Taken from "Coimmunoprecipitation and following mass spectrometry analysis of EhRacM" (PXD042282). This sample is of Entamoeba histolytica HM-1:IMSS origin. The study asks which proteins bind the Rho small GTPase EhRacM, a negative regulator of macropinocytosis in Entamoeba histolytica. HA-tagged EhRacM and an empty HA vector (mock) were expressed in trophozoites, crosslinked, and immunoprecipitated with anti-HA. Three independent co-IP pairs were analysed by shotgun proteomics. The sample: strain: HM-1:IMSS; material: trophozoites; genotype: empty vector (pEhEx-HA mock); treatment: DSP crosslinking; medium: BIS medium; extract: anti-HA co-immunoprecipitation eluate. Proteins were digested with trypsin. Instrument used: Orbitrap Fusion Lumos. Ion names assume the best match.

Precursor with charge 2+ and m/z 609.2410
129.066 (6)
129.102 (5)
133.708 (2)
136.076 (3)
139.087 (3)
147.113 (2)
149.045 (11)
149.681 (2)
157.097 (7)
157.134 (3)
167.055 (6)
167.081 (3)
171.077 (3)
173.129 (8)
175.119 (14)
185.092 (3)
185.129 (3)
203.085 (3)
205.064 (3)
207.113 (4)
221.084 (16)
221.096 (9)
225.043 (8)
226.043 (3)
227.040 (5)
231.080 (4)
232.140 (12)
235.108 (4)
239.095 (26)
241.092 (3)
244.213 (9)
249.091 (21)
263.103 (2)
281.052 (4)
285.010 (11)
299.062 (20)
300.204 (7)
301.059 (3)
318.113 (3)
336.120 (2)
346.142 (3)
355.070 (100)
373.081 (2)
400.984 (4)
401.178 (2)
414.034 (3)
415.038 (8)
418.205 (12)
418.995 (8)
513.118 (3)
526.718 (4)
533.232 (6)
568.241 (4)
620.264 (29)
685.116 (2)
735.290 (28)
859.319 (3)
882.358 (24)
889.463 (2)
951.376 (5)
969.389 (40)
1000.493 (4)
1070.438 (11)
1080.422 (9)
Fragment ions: {"y8": 969.389, "y5": 620.264, "y6": 735.290, "y7": 882.358, "b2": 249.091, "y1": 175.119, "y3": 418.205, "y9": 1070.438, "a2": 221.096, "y4": 533.232, "y8-H2O": 951.376, "y9-H2O 2+": 526.718, "b2-H2O": 231.080, "b3-H2O": 318.113, "b2-CH4SO": 185.092, "y3-NH3": 401.178, "b3": 336.120}
Proposed sequence: M[Oxidation]TSFDSDNER [0.99]
Monoisotopic mass: 1216.4666 Da
Share of listed intensity explained: 37%
Bonds covered: 8 of 9
Precursor neutral mass: 1216.467 Da